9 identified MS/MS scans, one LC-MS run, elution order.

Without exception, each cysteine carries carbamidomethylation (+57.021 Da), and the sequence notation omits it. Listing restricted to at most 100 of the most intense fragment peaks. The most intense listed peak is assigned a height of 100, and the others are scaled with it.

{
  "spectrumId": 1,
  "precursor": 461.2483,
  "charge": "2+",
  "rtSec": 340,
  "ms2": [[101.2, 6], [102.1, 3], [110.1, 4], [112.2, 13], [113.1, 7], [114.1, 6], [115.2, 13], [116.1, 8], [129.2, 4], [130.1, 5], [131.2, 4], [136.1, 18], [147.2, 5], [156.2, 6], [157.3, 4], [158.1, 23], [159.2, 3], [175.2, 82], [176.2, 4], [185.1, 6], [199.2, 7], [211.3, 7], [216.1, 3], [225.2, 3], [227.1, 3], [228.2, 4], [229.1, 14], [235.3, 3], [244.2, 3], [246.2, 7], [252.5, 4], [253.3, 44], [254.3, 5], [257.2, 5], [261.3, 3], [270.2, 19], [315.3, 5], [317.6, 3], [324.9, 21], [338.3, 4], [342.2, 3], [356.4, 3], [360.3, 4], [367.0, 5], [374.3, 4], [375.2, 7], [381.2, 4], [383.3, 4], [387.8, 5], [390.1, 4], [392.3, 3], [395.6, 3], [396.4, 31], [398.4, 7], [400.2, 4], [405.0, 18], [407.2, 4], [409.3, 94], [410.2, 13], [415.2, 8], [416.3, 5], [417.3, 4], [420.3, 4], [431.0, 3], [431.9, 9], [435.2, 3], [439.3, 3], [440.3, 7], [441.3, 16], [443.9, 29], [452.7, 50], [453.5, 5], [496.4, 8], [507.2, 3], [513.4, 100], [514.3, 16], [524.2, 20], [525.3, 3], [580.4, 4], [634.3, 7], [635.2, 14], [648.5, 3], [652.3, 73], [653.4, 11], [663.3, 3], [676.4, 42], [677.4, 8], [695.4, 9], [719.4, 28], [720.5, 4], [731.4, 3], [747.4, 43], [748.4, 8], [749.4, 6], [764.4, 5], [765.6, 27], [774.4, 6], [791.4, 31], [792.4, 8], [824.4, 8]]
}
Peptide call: LRQDYAR
P(correct): 99%
Elemental formula: C39H64N14O12 | Monoisotopic mass: 920.4828 Da | Matched intensity: 66% | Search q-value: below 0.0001
Fragment ions:
ion	m/z
imm Y	136.1
y1-NH3	158.1
y1	175.2
y2-H2O	228.2
y2-NH3	229.1
y2	246.2
b2-NH3	253.3
b2	270.2
b3-NH3	381.2
y3-NH3	392.3
b3	398.4
y6++	405.0
y3	409.3
y3 13C	410.2
precursor-H2O++	452.7
b4-NH3	496.4
b4	513.4
b4 13C	514.3
y4	524.2
y4 13C	525.3
y5-H2O	634.3
y5-NH3	635.2
y5	652.3
y5 13C	653.4
b5	676.4
b5 13C	677.4
a6	719.4
b6	747.4
b6 13C	748.4
y6-NH3	791.4
y6-NH3 13C	792.4

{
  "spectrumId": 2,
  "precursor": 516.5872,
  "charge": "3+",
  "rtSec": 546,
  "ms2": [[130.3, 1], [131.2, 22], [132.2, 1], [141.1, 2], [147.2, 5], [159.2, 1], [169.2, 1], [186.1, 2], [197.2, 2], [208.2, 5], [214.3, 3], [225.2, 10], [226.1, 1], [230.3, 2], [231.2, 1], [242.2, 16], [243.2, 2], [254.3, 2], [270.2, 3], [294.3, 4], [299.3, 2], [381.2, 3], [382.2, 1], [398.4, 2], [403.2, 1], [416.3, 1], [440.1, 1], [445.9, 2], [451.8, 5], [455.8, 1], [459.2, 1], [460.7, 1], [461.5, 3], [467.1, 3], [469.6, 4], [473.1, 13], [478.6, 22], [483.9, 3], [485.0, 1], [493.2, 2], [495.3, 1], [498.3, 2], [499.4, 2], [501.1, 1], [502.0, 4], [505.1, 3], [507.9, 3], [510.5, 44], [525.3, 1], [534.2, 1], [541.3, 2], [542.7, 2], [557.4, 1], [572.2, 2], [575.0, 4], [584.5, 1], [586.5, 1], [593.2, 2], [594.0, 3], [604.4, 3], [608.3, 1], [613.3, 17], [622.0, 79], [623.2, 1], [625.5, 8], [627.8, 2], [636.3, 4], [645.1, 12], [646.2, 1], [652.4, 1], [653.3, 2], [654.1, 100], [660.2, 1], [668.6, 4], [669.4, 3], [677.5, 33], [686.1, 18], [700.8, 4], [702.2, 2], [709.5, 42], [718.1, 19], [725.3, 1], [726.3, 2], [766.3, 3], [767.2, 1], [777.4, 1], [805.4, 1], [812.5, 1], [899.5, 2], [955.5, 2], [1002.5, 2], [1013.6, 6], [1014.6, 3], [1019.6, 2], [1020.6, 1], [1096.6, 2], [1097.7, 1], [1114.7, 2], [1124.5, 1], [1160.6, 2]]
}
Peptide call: LQGTEPRPSSSNM[+15.9949]K
P(correct): 99%
Elemental formula: C62H106N20O24S | Monoisotopic mass: 1546.7410 Da | Matched intensity: 39% | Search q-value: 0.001
Fragment ions:
ion	m/z
y1	147.2
a2	214.3
b2-NH3	225.2
b2	242.2
y2	294.3
b3	299.3
y13-H2O+++	473.1
b9++	483.9
y9++	510.5
y10++	575.0
y11++	625.5
y12-H2O++	645.1
y12++	654.1
y13++	718.1
y7	766.3
y7 13C	767.2
y9	1019.6
y9 13C	1020.6

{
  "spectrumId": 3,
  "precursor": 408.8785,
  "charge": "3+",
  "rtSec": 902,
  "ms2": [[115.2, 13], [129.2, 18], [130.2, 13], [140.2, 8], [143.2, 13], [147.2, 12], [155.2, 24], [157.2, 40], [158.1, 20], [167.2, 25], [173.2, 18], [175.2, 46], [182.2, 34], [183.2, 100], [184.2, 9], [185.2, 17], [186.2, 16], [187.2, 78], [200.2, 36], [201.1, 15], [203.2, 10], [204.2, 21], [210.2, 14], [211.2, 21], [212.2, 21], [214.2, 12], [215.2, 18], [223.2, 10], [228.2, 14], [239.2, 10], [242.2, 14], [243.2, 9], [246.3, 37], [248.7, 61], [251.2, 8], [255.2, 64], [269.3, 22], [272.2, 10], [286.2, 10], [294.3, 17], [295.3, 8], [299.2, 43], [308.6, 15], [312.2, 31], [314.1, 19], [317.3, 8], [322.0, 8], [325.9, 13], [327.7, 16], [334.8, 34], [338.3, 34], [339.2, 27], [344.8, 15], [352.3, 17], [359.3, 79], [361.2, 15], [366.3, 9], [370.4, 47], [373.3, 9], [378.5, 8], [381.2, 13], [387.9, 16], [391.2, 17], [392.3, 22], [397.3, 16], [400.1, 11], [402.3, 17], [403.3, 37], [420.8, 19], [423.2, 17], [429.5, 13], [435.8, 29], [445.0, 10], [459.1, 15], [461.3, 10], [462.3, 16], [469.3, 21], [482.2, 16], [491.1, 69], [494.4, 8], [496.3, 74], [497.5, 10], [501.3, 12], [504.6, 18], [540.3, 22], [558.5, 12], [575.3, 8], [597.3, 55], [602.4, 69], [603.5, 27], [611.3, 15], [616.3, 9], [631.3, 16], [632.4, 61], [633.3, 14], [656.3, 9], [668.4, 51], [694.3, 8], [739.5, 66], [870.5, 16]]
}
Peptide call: [-17.0265]-QVQM[+15.9949]AATHIAR
P(correct): 90%
Elemental formula: C51H85N17O16S | Monoisotopic mass: 1223.6081 Da | Matched intensity: 35% | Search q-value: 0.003
Fragment ions:
ion	m/z
y1-H2O	157.2
y1	175.2
a2	183.2
b2	211.2
y2-H2O	228.2
y2	246.3
y4++	248.7
y5++	299.2
y6++	334.8
y3	359.3
y7++	370.4
precursor-H2O+++	403.3
b4-NH3	469.3
y4	496.3
y4 13C	497.5
y5	597.3
y6	668.4
y7	739.5

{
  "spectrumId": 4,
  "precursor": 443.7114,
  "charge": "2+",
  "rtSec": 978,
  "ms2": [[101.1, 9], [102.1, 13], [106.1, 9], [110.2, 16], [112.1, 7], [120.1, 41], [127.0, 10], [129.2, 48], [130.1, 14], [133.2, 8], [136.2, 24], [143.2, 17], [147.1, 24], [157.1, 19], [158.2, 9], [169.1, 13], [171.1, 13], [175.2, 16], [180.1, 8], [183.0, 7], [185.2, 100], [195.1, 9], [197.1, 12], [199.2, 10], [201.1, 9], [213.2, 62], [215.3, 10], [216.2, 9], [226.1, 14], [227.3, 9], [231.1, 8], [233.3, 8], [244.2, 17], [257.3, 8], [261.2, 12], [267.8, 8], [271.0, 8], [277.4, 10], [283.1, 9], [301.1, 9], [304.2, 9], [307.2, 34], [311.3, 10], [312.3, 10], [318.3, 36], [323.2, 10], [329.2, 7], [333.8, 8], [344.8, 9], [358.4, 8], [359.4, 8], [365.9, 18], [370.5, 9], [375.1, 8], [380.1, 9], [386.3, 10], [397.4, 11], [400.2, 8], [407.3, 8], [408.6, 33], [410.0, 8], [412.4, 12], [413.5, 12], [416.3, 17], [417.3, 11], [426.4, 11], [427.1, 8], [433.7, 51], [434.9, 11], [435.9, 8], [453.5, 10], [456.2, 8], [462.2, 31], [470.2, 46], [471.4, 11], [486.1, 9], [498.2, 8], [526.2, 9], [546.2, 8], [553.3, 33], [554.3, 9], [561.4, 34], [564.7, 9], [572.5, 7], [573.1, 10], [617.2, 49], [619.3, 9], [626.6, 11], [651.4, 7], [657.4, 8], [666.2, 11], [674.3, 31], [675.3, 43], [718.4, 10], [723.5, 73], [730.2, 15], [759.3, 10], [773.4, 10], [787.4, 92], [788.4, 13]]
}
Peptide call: VGIM[+15.9949]YCK
P(correct): 99%
Elemental formula: C38H63N9O11S2 | Monoisotopic mass: 885.4088 Da | Matched intensity: 23% | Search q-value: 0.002
Fragment ions:
ion	m/z
a2	129.2
imm Y	136.2
y1	147.1
b2	157.1
y2	307.2
y5++	365.9
y3	470.2
y3 13C	471.4
y4	617.2
y5	730.2
y6	787.4
y6 13C	788.4

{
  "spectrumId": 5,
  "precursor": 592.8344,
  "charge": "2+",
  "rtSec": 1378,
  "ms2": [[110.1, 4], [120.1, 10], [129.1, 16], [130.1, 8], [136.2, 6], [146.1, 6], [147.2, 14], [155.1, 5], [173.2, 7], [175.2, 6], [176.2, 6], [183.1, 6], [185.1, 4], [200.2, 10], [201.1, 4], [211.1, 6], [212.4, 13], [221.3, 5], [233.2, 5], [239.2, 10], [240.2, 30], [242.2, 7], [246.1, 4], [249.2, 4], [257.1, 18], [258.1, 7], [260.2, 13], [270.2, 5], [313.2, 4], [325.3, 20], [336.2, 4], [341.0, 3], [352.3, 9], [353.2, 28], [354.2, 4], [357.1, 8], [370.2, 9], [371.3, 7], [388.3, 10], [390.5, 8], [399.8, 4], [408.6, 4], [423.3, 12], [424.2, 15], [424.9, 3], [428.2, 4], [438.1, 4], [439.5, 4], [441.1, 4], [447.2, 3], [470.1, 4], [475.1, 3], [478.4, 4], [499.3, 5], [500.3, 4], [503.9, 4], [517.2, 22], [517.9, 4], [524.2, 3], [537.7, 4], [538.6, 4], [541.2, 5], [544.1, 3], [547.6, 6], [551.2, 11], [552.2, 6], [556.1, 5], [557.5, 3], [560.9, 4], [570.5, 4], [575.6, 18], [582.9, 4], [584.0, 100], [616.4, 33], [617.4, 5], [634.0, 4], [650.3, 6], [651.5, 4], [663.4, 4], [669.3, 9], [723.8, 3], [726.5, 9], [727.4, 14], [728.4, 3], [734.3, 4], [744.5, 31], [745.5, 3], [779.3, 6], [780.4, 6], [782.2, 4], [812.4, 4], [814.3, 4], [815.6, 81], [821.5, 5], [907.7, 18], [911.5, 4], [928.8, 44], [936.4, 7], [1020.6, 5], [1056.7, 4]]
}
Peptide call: QQIAQVEQLK
P(correct): 99%
Elemental formula: C51H89N15O17 | Monoisotopic mass: 1183.6561 Da | Matched intensity: 59% | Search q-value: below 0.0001
Fragment ions:
ion	m/z
y1-H2O	129.1
y1	147.2
b2-H2O	239.2
b2-NH3	240.2
y2-H2O	242.2
b2	257.1
y2	260.2
b3-H2O	352.3
b3-NH3	353.2
b3-NH3 13C	354.2
b3	370.2
y3	388.3
b4-H2O	423.3
b4-NH3	424.2
y4-H2O	499.3
y4	517.2
precursor-H2O++	584.0
y5	616.4
y5 13C	617.4
b6-H2O	650.3
y6-H2O	726.5
y6-NH3	727.4
y6-NH3 13C	728.4
y6	744.5
y6 13C	745.5
y7	815.6
y8-NH3	911.5
y8	928.8
b9-H2O	1020.6
y9	1056.7

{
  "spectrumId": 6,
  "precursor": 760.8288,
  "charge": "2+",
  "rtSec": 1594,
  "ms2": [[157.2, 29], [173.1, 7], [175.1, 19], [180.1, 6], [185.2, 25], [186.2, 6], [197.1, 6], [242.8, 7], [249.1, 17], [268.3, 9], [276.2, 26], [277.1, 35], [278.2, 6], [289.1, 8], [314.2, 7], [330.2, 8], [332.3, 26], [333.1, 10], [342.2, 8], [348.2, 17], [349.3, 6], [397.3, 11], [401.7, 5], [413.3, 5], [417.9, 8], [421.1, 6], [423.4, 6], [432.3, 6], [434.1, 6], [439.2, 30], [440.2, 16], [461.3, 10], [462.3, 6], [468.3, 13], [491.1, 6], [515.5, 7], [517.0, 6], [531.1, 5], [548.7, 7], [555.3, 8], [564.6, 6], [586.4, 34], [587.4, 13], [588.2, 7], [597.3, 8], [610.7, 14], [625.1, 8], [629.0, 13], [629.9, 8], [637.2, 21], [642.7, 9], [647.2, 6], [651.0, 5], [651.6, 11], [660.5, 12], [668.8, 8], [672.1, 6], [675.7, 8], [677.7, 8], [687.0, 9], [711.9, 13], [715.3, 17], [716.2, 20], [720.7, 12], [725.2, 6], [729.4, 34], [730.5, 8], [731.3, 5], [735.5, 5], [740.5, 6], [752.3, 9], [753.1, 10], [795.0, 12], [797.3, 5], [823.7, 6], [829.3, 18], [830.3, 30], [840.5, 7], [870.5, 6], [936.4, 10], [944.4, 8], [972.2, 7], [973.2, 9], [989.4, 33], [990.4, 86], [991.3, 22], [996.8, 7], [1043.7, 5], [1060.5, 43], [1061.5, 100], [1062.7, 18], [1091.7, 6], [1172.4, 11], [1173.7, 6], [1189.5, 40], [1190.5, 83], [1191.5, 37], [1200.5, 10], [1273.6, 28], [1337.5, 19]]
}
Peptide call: ALM[+15.9949]EACNEFYTR
P(correct): 99%
Elemental formula: C64H97N17O22S2 | Monoisotopic mass: 1519.6436 Da | Matched intensity: 25% | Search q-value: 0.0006
Fragment ions:
ion	m/z
a2	157.2
y1	175.1
b2	185.2
y2	276.2
b3-H2O	314.2
b3	332.3
y3	439.2
b4	461.3
y4	586.4
y4 13C	587.4
y10++	668.8
y5	715.3
y6	829.3
y7	989.4
y8	1060.5
y9	1189.5

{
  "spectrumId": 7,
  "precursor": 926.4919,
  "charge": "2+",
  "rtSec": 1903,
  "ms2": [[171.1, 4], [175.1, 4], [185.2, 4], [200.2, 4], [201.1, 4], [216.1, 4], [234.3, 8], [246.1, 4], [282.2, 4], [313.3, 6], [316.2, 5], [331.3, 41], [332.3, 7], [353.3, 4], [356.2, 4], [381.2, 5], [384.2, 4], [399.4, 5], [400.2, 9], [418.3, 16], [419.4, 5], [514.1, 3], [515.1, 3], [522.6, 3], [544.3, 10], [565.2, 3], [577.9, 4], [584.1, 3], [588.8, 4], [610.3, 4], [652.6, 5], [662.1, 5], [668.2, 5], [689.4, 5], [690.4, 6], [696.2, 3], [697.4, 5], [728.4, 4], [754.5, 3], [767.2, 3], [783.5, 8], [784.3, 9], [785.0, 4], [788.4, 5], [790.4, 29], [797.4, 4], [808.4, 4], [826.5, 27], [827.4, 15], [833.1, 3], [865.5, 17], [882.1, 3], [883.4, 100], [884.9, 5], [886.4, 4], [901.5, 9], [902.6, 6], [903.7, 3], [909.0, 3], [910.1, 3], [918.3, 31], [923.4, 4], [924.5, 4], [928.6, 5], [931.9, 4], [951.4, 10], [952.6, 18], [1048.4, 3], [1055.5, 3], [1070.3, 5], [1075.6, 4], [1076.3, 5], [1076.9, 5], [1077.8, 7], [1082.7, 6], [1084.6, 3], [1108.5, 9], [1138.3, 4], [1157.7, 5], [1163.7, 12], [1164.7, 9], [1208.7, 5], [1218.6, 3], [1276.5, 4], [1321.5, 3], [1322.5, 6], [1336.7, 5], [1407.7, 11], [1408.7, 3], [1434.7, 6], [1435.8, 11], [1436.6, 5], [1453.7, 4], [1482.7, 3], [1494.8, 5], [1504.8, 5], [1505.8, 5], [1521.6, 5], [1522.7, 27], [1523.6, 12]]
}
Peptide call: RELPSLSPAPDTGLSPSK
P(correct): 99%
Elemental formula: C80H134N22O28 | Monoisotopic mass: 1850.9738 Da | Matched intensity: 25% | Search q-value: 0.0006
Fragment ions:
ion	m/z
y2-H2O	216.1
y2	234.3
y3-H2O	313.3
y3	331.3
b3-H2O	381.2
b3	399.4
y4-H2O	400.2
y4	418.3
y4 13C	419.4
b5-H2O	565.2
y7	689.4
b7	783.5
y16++	784.3
y9	901.5
y9 13C	902.6
b9	951.4
b11	1163.7
b11 13C	1164.7
y15-H2O	1435.8
y15	1453.7
b15-NH3	1504.8
b15-NH3 13C	1505.8

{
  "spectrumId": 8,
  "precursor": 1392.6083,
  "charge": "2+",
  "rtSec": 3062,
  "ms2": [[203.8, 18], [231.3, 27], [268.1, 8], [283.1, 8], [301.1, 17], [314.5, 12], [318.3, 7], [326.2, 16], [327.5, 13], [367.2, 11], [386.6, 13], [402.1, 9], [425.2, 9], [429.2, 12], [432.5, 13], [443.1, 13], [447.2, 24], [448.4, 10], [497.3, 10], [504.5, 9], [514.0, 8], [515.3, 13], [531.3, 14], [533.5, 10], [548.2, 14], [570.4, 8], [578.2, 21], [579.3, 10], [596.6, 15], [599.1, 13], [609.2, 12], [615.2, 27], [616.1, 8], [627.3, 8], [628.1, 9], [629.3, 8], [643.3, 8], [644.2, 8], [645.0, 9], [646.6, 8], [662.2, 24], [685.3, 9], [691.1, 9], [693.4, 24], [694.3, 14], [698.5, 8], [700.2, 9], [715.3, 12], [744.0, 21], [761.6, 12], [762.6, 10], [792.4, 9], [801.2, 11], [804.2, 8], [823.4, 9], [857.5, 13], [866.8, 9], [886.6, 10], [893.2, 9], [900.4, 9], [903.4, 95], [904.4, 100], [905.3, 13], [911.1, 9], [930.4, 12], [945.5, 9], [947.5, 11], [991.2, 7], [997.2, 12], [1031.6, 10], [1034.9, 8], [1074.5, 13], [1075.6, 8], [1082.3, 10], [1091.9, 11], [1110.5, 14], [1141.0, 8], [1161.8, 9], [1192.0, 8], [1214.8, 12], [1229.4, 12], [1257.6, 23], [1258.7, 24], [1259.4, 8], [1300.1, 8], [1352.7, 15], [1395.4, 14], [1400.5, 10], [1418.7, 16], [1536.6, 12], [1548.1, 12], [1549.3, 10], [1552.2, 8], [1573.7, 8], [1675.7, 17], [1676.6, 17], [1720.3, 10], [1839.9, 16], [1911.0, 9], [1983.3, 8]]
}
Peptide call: TETESNVNAYEECPSGIPIDMWNK
P(correct): 90%
Elemental formula: C118H178N30O44S2 | Monoisotopic mass: 2783.2055 Da | Matched intensity: 23% | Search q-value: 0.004
Fragment ions:
ion	m/z
y3-H2O	429.2
b4-H2O	443.1
y3	447.2
b5	548.2
y4	578.2
y4 13C	579.3
b6	662.2
y5	693.4
y5 13C	694.3
y7	903.4
y11	1257.6
y14	1675.7
y14 13C	1676.6

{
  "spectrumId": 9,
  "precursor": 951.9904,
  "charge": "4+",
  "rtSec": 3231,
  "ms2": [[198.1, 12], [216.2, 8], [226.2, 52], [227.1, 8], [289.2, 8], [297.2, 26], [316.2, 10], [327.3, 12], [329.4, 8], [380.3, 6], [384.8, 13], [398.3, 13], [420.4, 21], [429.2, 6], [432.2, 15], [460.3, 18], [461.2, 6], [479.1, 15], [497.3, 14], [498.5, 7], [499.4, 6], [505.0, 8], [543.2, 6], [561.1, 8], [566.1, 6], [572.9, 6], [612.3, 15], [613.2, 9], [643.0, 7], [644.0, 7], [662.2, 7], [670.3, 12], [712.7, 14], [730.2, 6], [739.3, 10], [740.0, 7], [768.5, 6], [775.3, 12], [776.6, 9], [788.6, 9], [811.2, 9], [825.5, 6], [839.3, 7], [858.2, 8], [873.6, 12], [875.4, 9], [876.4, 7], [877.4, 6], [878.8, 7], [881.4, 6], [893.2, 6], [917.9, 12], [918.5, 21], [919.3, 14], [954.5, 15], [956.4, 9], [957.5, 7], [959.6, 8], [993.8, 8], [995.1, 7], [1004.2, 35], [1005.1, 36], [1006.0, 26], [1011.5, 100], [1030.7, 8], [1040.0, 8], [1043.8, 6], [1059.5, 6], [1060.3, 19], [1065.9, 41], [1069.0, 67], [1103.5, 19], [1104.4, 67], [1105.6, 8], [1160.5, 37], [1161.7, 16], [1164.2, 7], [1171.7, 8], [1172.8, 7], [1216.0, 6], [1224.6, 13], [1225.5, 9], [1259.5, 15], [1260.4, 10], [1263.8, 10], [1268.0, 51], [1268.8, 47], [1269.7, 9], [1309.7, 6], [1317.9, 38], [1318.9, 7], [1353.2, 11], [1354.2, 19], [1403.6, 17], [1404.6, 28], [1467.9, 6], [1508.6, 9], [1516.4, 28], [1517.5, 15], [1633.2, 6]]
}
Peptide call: SDLPQAYPQTAVSQLAQTACVVGRPGPHPTQFLAAK
P(correct): 99%
Elemental formula: C168H266N48O51S | Monoisotopic mass: 3803.9417 Da | Matched intensity: 22% | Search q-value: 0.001
Fragment ions:
ion	m/z
y3	289.2
b3	316.2
b6	612.3
y20+++	712.7
y14++	739.3
b7	775.3
y15++	788.6
y8	875.4
y17++	917.9
y19-H2O++	995.1
y19++	1004.2
b20++	1065.9
y21++	1103.5
y22++	1160.5
y23++	1224.6
y12	1263.8
y24++	1268.0
y27++	1403.6
y31++	1633.2

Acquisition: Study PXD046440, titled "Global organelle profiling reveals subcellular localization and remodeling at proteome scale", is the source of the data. Species in the dataset: Homo sapiens and Human coronavirus OC43. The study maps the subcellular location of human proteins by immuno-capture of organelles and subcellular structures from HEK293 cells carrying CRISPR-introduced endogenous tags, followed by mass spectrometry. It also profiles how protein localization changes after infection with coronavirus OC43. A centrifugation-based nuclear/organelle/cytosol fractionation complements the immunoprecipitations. Sample conditions: strain: HEK293; material: cells. Proteolytic enzyme: trypsin. The mass spectrometer used was Orbitrap Fusion Lumos, with HCD as the fragmentation method. Expect fragment mass errors of up to 0.5 m/z.